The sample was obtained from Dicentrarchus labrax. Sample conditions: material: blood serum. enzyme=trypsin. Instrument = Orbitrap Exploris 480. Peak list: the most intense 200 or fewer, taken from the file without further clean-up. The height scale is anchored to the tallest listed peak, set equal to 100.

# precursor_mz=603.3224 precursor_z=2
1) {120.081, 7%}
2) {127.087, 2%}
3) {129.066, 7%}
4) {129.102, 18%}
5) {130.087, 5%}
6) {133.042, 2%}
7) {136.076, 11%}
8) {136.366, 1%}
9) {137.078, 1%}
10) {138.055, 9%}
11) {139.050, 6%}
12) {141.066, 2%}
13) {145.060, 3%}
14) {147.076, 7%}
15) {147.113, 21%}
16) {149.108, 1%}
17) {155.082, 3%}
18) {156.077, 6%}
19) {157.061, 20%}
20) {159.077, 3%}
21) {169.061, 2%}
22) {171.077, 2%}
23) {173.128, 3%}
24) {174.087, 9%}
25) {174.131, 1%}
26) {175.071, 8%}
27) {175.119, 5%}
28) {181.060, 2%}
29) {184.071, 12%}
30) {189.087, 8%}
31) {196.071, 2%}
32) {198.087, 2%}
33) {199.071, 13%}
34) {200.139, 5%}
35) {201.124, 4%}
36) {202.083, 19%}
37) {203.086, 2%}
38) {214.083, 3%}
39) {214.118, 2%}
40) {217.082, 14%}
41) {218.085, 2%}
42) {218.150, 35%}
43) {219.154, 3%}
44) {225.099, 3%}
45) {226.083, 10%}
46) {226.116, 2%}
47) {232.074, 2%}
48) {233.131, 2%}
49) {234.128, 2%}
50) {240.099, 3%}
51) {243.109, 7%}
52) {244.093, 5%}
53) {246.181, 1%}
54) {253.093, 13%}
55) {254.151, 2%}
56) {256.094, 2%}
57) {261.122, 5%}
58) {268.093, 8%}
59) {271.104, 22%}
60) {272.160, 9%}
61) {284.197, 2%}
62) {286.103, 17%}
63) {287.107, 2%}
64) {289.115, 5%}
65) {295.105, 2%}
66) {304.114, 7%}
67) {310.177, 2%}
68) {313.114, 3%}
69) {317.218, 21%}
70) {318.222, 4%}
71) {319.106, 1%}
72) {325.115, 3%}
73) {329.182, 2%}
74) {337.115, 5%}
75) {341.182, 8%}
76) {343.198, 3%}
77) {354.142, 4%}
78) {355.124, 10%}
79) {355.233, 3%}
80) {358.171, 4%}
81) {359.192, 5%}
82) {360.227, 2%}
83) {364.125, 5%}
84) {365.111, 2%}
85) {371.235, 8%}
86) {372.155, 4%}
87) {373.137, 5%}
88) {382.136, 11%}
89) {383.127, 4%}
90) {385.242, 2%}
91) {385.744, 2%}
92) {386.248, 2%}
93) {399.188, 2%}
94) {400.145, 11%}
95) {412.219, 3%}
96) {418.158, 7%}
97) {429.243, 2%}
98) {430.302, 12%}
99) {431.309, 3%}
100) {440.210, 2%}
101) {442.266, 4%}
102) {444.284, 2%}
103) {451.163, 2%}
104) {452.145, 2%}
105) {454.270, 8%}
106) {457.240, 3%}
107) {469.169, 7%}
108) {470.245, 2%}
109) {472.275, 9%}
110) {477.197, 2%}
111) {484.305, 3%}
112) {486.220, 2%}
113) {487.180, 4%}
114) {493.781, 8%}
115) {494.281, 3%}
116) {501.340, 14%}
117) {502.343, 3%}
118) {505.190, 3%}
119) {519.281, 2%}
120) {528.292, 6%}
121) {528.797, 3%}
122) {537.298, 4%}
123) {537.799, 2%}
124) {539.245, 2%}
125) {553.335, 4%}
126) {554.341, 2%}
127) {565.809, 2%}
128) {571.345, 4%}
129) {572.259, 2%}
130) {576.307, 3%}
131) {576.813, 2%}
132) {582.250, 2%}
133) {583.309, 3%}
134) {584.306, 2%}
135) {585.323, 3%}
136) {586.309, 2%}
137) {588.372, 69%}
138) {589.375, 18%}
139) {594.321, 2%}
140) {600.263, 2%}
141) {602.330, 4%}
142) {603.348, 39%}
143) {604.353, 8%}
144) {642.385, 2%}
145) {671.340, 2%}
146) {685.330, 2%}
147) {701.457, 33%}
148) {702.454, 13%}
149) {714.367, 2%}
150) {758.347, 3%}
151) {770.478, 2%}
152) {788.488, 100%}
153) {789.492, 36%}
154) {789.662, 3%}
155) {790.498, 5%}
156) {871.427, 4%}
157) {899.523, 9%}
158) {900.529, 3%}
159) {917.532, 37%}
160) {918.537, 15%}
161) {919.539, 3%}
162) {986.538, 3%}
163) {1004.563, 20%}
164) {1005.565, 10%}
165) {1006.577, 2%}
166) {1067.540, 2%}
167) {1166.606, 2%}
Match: GGSSESISALVAK, 99%
PTMs: none; Molecular formula: C50H88N14O20; Theoretical neutral mass: 1204.6299 Da; Precursor mass error: +0.3 ppm; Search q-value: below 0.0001; Neutral mass: 1204.630 Da; Residues the ladder does not order: G1-S3
What each peak is: 147.11 [y1+]; 218.15 [y2+]; 317.22 [y3+]; 430.30 [y4+]; 501.34 [y5+]; 588.37 [y6+]; 701.46 [y7+]; 788.49 [y8+]; 917.53 [y9+]; 1004.56 [y10+]; 202.08 [b3+]; 289.12 [b4+]; 418.16 [b5+]; 505.19 [b6+]; 129.10 [y1-H2O+]; 130.09 [y1-NH3+]; 200.14 [y2-H2O+]; 201.12 [y2-NH3+]; 571.35 [y6-NH3+]; 770.48 [y8-H2O+]; 899.52 [y9-H2O+]; 493.78 [y10-H2O++]; 537.30 [y11-H2O++]; 565.81 [y12-H2O++]; 184.07 [b3-H2O+]; 271.10 [b4-H2O+]; 400.15 [b5-H2O+]; 487.18 [b6-H2O+]; 600.26 [b7-H2O+]; 174.09 [a3+]; 261.12 [a4+]; 477.20 [a6+]; 594.32 [precursor-H2O++]; 141.07 [int SA-H2O]; 145.06 [int GS]; 147.08 [int SS-CO]; 157.06 [int SS-H2O]; 159.08 [int SA]; 175.07 [int SS]; 189.09 [int SE-CO]; 199.07 [int SE-H2O]; 217.08 [int SE]; 254.15 [int ISA-H2O]; 272.16 [int ISA]; 284.20 [int ALV]; 286.10 [int SSE-H2O]; 304.11 [int SSE]; 355.23 [int ALVA]; 359.19 [int SISA]; 385.24 [int ISAL]; 203.09 [b3+ 13C]; 218.09 [int SE 13C]; 219.15 [y2+ 13C]; 287.11 [int SSE-H2O 13C]; 318.22 [y3+ 13C]; 431.31 [y4+ 13C]; 494.28 [y10-H2O++ 13C]; 502.34 [y5+ 13C]; 537.80 [y11-H2O++ 13C]; 589.38 [y6+ 13C]; 702.45 [y7+ 13C]; 789.49 [y8+ 13C]; 790.50 [y8+ 13C2]; 900.53 [y9-H2O+ 13C]; 918.54 [y9+ 13C]; 919.54 [y9+ 13C2]; 1005.57 [y10+ 13C]